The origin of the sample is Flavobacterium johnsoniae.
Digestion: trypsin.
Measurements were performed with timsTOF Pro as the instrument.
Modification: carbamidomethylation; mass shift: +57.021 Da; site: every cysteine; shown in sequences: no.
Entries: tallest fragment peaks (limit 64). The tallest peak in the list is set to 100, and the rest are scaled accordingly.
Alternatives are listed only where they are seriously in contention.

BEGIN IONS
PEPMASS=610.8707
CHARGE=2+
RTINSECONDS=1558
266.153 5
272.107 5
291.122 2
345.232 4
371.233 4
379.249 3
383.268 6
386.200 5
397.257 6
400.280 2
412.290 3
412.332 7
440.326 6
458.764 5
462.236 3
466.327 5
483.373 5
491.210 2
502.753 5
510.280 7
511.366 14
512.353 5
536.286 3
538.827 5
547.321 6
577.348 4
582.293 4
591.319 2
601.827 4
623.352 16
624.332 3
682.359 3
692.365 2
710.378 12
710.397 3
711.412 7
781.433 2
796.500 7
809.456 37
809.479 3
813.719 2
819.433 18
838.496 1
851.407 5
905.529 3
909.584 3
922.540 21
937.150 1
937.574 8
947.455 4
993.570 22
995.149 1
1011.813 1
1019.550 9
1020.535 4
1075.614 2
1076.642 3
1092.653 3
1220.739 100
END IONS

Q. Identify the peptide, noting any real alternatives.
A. KVAIVSPELHK
Estimated confidence: high

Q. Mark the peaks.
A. y3-H2O (379.249), internal-VAIV (383.268), y3 (397.257), b4 (412.290), b5 (511.366), y5 (623.352), y6-H2O (692.365), y6 (710.378), y7 (809.456), a9 (909.584), y8 (922.540), b9 (937.574), y9 (993.570), y10-NH3 (1075.614), y10 (1092.653), precursor (1220.739)

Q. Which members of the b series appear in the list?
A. b4, b5 and b9.

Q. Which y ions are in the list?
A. y3, y5, y6, y7, y8, y9 and y10.

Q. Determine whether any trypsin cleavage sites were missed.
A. After K1; 1 in total.

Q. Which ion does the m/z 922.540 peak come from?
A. m/z 922.540 is y8: the last 8 residues (IVSPELHK), charge 1+.